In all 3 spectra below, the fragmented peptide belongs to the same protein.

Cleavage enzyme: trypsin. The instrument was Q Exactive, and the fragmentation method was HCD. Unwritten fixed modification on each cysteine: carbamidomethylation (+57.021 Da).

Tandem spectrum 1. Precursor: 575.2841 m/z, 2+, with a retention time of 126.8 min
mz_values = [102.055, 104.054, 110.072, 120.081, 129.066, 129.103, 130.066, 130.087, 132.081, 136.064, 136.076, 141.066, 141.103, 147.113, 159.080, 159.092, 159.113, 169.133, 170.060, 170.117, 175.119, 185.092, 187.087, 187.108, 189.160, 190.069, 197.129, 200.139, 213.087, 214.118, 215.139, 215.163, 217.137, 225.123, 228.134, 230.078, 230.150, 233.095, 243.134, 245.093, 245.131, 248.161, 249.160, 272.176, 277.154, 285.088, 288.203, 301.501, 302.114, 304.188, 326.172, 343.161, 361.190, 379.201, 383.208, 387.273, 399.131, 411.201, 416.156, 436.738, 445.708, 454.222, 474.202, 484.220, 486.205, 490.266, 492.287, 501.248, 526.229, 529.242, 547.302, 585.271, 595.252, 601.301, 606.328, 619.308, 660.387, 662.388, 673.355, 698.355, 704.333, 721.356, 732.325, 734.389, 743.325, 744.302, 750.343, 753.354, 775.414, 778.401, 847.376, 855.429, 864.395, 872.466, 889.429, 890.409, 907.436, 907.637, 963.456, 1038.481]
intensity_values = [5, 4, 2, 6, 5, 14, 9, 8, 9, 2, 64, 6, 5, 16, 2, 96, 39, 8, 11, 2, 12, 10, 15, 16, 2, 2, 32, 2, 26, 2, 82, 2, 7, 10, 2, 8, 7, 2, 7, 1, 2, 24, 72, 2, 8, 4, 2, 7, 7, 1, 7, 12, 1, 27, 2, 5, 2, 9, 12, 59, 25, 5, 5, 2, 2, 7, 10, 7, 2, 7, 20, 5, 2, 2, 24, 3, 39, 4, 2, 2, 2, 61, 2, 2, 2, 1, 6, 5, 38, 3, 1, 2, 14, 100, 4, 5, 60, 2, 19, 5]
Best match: ELWDNIMTK, probability 0.99
Assigned peaks: y1 147.11, y2 248.16, y3 379.20, y4 492.29, y5 606.33, y6 721.36, y7 907.44, y7²⁺ 454.22, b2 243.13, y1-H2O 129.10, y1-NH3 130.09, y2-H2O 230.15, y3-H2O 361.19, y6-NH3 704.33, y7-H2O 889.43, y7-NH3 890.41, y7-NH3²⁺ 445.71, b2-H2O 225.12, b3-H2O 411.20, b4-H2O 526.23, b6-H2O 753.35, a1 102.06, a2 215.14, DNI internal 343.16, WDN internal 416.16, DNIM internal 474.20, LWDN internal 529.24, immonium M 104.05, immonium W 159.09

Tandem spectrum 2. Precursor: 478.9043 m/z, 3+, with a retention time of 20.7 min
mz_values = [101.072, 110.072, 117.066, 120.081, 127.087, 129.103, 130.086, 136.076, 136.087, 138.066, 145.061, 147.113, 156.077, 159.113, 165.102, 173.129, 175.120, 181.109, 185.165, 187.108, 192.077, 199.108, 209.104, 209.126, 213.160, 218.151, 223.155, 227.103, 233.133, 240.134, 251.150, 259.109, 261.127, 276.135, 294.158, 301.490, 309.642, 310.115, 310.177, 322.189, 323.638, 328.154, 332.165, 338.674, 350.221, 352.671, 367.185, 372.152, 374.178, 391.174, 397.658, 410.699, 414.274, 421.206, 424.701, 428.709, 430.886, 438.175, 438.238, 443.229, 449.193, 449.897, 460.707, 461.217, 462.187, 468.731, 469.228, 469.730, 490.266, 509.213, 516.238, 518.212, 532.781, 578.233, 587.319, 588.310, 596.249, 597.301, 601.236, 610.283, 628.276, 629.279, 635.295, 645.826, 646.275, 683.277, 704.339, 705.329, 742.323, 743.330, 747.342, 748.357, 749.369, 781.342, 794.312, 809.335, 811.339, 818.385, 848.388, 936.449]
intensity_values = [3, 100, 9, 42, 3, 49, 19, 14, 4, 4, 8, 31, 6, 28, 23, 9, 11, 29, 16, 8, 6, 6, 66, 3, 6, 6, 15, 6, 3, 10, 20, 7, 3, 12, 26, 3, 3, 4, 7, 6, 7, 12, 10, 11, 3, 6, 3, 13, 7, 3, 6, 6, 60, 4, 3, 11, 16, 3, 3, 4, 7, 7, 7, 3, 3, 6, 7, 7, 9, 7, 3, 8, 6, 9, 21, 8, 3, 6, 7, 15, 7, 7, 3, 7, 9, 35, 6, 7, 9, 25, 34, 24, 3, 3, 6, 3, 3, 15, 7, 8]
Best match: SGPEKPDHPTNQK, probability 0.99
Assigned peaks: y1 147.11, y4 490.27, y5 587.32, y5²⁺ 294.16, y8 936.45, y8²⁺ 468.73, y9²⁺ 532.78, y10²⁺ 597.30, y11²⁺ 645.83, y11³⁺ 430.89, y12³⁺ 449.90, b2 145.06, b8 848.39, b8²⁺ 424.70, y1-H2O 129.10, y1-NH3 130.09, a2 117.07, PEKPDH internal 704.34, immonium Q 101.07, immonium H 110.07

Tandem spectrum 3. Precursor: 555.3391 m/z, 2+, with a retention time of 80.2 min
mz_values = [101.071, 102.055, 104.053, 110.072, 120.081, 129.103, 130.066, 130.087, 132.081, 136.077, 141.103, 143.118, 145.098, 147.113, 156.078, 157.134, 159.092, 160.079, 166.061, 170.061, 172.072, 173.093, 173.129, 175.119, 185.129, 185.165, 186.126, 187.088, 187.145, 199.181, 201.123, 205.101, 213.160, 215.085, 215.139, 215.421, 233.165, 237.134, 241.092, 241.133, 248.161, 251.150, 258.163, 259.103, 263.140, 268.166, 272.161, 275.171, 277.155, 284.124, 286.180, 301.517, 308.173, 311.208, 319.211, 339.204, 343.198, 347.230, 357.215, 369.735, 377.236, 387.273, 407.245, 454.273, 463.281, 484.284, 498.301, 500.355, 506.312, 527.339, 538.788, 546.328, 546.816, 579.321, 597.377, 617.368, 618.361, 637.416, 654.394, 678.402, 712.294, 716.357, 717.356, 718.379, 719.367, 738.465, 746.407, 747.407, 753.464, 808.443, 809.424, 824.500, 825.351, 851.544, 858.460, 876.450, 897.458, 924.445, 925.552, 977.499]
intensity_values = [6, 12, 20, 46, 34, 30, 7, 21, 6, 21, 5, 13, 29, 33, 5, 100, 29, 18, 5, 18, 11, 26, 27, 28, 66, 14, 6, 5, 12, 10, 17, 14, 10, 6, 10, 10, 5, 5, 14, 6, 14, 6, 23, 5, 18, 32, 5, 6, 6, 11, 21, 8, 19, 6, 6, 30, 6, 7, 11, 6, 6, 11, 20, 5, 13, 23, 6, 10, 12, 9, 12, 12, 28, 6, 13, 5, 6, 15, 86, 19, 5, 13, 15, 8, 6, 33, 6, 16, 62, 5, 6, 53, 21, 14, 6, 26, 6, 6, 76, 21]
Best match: ALTAVGLHVTK, probability 0.99
Assigned peaks: y1 147.11, y2 248.16, y3 347.23, y4 484.28, y5 597.38, y6 654.39, y7 753.46, y7²⁺ 377.24, y8 824.50, y9 925.55, y9²⁺ 463.28, b2 185.13, b3 286.18, b4 357.22, y1-H2O 129.10, y1-NH3 130.09, y9-H2O²⁺ 454.27, b3-H2O 268.17, b4-H2O 339.20, a2 157.13, precursor-H2O²⁺ 546.33, TA-CO internal 145.10, TA internal 173.09, VT-CO internal 173.13, LT-CO internal 187.15, VT internal 201.12, LT internal 215.14, HV internal 237.13, LH internal 251.15, TAV internal 272.16, GLH internal 308.17, VGLH internal 407.25, immonium H 110.07

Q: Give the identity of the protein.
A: Spliceosome associated factor 3, U4/U6 recycling protein (SART3, A0A8V0ZQW6, Gallus gallus).

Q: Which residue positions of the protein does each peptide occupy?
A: ALTAVGLHVTK (168-178), ELWDNIMTK (467-475), SGPEKPDHPTNQK (642-654).

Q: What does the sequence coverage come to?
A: Residue count: 33 covered of 935 total (4%).